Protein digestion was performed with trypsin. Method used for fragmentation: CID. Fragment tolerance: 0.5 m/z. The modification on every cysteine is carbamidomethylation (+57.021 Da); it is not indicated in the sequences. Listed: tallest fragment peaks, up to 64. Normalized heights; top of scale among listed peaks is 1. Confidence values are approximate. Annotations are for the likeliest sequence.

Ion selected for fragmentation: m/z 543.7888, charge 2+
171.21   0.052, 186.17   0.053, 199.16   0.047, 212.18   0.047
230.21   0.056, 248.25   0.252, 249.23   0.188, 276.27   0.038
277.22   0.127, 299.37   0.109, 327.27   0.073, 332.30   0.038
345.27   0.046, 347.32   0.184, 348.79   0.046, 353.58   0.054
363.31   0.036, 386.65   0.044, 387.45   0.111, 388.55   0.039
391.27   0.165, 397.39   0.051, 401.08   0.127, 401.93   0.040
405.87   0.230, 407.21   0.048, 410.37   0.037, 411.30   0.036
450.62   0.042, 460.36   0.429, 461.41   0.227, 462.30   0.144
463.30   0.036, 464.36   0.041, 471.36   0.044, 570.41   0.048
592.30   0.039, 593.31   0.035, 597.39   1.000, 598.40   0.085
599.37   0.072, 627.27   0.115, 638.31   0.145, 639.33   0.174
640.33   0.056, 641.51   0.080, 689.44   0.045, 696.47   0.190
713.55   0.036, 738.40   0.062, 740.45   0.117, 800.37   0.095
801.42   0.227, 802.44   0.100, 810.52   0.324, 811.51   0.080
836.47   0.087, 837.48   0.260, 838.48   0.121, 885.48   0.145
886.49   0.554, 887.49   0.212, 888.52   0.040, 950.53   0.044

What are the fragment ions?
y2 +TR (276.27); y3 +A (347.32); y4 +L (460.36); y5 +H (597.39); y5(2+) (299.37); y6 +V (696.47); y6(2+) (348.79); y7 +N (810.52); y7(2+) (405.87); b2 +FE (277.22); b3 +N (391.27); b5 +VH (627.27); b6 +L (740.45); b7 +A (811.51); a3 (363.31); y5 iso1 (598.40)

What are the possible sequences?
FENVHLATR (prob. 0.99)

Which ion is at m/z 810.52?
What appears at m/z 810.52 is y7, namely the last 7 residues (NVHLATR), charge 1+.

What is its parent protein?
succinate dehydrogenase (sdhA, A0AAQ1NZ03, Leptospira interrogans), residues 626 to 634; number of other genes with the same peptide: 1.

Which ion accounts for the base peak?
The ion at m/z 597.39 is y5, corresponding to the last 5 residues (HLATR), charge 1+.

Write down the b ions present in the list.
b2, b3, b5, b6 and b7.